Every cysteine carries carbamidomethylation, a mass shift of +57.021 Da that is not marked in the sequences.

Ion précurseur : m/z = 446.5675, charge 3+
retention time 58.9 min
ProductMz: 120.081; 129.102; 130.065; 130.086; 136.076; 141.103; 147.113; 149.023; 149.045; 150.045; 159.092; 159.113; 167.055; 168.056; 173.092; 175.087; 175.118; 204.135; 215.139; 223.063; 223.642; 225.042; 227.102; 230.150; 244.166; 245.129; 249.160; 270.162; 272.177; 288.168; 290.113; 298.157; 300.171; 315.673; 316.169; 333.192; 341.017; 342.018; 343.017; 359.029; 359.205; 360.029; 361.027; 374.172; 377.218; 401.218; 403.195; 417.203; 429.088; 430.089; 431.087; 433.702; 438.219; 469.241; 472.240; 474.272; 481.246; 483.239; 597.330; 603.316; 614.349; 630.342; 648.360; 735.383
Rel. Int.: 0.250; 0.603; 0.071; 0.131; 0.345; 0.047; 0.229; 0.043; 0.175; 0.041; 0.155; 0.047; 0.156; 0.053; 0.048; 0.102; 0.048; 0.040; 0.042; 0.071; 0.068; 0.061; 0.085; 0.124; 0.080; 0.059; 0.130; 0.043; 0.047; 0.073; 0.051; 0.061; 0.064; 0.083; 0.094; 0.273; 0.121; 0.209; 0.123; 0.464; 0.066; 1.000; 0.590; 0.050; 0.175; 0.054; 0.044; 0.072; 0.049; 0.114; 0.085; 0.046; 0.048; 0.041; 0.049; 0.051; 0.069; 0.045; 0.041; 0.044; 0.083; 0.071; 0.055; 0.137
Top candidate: TKFPESW[Oxidation]LWK - more likely than not, 75%; or other - less likely, 25%
Precursor neutral mass: 1336.681 Da
Fragment matches:
120.081 Imm-F
129.102 y(1)-H2O+
130.086 y(1)-NH3+
147.113 y(1)+
159.092 Imm-W
223.642 y(3)++
230.150 b(2)+
316.169 y(2)-NH3+
333.192 y(2)+
359.205 b(3)-H2O+
374.172 int. FPE
377.218 b(3)+
403.195 int. SW[Oxidation]L
472.240 y(7)-H2O++
474.272 b(4)+
481.246 y(7)++
603.316 b(5)+
630.342 y(4)-H2O+
735.383 y(5)+

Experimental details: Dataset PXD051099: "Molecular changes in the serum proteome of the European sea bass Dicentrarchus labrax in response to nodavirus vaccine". The analysed material came from Dicentrarchus labrax. Sample conditions: material: blood serum. Protease used: trypsin. Instrument for these spectra: Orbitrap Exploris 480.